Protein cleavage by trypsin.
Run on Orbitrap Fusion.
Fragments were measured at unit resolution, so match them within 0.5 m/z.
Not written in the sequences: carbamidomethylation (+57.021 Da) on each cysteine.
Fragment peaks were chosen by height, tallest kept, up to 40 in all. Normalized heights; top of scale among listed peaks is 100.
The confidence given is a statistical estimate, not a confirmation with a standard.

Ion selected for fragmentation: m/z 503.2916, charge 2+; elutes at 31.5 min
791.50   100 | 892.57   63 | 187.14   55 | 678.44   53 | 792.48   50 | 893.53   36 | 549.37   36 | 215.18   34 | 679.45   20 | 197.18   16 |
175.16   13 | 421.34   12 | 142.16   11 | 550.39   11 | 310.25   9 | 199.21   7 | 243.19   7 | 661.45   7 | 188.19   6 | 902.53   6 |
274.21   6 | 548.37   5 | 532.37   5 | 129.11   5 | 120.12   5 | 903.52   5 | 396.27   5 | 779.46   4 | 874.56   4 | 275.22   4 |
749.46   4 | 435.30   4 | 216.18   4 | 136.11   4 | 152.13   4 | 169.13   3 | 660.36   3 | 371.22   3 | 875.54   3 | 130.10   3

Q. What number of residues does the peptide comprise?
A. Residues: 8.

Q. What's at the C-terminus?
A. R = arginine.

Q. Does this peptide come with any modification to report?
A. No, none to report.

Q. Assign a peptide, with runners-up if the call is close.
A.
1. ITLEQFVR | 0.99

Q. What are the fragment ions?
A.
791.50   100 y6 | 892.57   63 y7 | 187.14   55 a2 | 678.44   53 y5 | 792.48   50 y6 M+1 | 893.53   36 y7 M+1 | 549.37   36 y4 | 215.18   34 b2 | 679.45   20 y5 M+1 | 197.18   16 b2-H2O |
175.16   13 y1 | 421.34   12 y3 | 142.16   11 ? | 550.39   11 y4 M+1 | 310.25   9 b3-H2O | 199.21   7 ? | 243.19   7 ? | 661.45   7 y5-NH3 | 188.19   6 ? | 902.53   6 ? |
274.21   6 y2 | 548.37   5 ? | 532.37   5 y4-NH3 | 129.11   5 ? | 120.12   5 imm(F) | 903.52   5 ? | 396.27   5 y6++ | 779.46   4 ? | 874.56   4 y7-H2O | 275.22   4 ? |
749.46   4 ? | 435.30   4 ? | 216.18   4 ? | 136.11   4 ? | 152.13   4 ? | 169.13   3 ? | 660.36   3 y5-H2O | 371.22   3 ? | 875.54   3 ? | 130.10   3 ?

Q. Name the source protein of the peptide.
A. Dihydropyrimidinase (Nmar_0214, A9A2Y2), residues 364 to 371.